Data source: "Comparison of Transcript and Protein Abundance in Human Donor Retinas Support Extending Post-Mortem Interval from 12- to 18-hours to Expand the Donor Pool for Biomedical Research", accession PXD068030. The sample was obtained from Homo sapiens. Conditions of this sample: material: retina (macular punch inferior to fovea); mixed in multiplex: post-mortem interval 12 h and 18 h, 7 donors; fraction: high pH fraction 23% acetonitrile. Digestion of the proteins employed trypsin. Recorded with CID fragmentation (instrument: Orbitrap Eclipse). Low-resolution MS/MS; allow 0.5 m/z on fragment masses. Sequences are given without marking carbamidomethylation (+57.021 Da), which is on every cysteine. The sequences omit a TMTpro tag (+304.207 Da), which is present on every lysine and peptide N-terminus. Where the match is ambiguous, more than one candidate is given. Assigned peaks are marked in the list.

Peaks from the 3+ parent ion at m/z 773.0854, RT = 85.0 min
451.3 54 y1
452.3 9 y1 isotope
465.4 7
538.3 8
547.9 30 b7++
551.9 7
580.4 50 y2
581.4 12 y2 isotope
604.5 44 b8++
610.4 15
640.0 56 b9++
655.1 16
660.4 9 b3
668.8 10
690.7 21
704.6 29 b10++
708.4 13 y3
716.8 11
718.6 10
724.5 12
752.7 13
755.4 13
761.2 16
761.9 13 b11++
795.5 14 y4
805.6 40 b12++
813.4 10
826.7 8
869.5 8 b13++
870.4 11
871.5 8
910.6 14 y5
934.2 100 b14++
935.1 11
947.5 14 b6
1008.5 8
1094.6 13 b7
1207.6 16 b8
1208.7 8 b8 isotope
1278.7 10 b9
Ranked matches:
- LLEASEFLAEDSQEK: 0.99
Chemical formula: C90[13C]14H167N19[15N]4O35; Theoretical neutral mass: 2316.2346 Da; Intensity explained: 72%; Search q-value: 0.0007; Residues whose order the peaks leave open: L1-E3, A4-E6